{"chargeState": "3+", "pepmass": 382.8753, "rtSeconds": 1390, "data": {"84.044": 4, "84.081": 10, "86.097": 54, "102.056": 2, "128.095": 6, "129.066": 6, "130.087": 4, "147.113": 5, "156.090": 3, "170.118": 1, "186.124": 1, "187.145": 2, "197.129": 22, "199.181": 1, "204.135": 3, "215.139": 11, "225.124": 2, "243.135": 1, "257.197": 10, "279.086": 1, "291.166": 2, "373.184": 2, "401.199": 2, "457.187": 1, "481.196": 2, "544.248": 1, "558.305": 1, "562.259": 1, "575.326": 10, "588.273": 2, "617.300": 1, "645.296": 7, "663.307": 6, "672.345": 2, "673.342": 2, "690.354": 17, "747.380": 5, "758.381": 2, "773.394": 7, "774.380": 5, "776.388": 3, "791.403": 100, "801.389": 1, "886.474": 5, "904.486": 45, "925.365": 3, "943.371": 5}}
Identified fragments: {"147.113": "y1", "204.135": "y2", "291.166": "y3", "575.326": "y5", "690.354": "y6", "791.403": "y7", "904.486": "y8", "243.135": "b2", "130.087": "y1-NH3", "186.124": "y2-H2O", "558.305": "y5-NH3", "672.345": "y6-H2O", "773.394": "y7-H2O", "774.380": "y7-NH3", "886.474": "y8-H2O", "225.124": "b2-H2O", "102.056": "a1", "215.139": "a2", "373.184": "int TDR", "84.044": "imm E-H2O", "84.081": "imm K-NH3", "86.097": "imm L/I"}
Putative peptide: EIITDRQSGK (99%)
Elemental formula: C47H83N15O18; Theoretical neutral mass: 1145.6041 Da; Matched intensity: 75%; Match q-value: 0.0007; Protein's organism: Homo sapiens; Observed mass: 1145.604 Da

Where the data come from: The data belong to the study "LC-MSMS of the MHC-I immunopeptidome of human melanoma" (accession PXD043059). Source species: Homo sapiens. The sample: extract: MHC class I immunoprecipitated peptides. There was no protease digestion in this experiment. The instrument in this experiment was orbitrap.